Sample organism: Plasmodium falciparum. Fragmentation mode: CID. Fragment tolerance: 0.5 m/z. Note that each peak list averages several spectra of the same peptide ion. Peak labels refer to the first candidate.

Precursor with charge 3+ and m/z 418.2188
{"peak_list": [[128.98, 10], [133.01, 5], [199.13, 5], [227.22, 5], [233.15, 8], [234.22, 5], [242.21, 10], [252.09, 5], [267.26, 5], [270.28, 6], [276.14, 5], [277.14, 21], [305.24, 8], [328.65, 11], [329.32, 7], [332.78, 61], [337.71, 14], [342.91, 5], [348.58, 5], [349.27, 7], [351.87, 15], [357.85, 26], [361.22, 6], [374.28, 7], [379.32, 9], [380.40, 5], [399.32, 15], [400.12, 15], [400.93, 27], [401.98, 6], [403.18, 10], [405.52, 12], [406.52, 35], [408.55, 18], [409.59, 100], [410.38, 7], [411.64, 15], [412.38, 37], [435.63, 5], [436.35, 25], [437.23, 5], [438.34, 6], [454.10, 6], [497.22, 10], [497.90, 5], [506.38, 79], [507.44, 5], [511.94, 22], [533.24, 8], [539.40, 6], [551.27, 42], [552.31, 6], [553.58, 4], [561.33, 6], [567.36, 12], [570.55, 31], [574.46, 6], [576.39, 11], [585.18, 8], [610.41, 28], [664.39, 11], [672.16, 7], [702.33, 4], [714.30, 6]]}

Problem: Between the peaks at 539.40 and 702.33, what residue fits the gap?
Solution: The residue matching the gap of 162.93 is tyrosine (Y), residue mass 163.06.

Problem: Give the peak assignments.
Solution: 242.21: b(2); 270.28: b(5)++; 276.14: y(5)++; 351.87: b(6)++; 357.85: y(6)++; 409.59: b(7)++; 412.38: prec-H2O+++; 436.35: y(4); 437.23: y(4) isotope; 506.38: y(9)++; 539.40: b(5); 551.27: y(5); 552.31: y(5) isotope; 570.55: y(10)++; 702.33: b(6); 714.30: y(6)

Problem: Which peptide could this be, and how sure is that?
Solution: IKPLSYDSSDK
Match confidence: very high, 99%
Runners-up: none in contention

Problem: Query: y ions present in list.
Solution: y4, y5, y6, y9 and y10.

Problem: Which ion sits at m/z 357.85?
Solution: Peak at m/z 357.85, assigned y(6)++: the last 6 residues (YDSSDK), charge 2+.

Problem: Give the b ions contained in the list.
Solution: b2, b5, b6 and b7.